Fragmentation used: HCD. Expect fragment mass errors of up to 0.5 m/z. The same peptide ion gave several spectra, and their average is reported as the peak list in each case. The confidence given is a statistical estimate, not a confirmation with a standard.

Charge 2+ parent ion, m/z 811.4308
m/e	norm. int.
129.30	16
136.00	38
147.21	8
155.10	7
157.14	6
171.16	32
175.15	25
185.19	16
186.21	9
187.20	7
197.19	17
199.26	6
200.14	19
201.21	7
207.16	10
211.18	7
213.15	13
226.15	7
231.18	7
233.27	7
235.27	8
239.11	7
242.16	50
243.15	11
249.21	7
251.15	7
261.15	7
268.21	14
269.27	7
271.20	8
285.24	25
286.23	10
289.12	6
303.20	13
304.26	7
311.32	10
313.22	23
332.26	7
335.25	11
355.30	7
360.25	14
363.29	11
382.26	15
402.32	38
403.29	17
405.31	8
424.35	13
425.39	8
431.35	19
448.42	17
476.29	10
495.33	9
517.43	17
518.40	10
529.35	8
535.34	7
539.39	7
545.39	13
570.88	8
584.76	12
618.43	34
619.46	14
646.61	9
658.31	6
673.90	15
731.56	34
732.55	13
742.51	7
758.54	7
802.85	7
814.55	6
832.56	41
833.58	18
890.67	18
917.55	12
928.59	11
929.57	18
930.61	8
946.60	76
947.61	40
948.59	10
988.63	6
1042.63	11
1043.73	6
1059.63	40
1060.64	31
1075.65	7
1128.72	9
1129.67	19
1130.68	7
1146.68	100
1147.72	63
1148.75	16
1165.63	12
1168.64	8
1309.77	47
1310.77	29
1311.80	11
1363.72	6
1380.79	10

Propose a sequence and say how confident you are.
LGAAYSLNTLTDVQR, probability 99%

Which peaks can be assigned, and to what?
y10 1146.68
y8 946.60
y10 isotope 1147.72
b3 242.16
y11 1309.77
y7 832.56
y8 isotope 947.61
y9 1059.63
y3 402.32
imm. Y 136.00
y5 618.43
y6 731.56
b2 171.16
y9 isotope 1060.64
y11 isotope 1310.77
y1 175.15
a4 or y2-H2O 285.24
b4 313.22
y10-NH3 1129.67
y8-NH3 929.57
y7 isotope 833.58
y4 517.43
y5 isotope 619.46
y6 isotope 732.55
y2 303.20
b6-H2O 545.39
y8-H2O 928.59
y9-NH3 1042.63
y12 1380.79
b5 476.29
y8-NH3 isotope 930.61
y10-NH3 isotope 1130.68
a6 535.34
y1-H2O 157.14
y7-H2O 814.55
y12-NH3 1363.72
y9-NH3 isotope 1043.73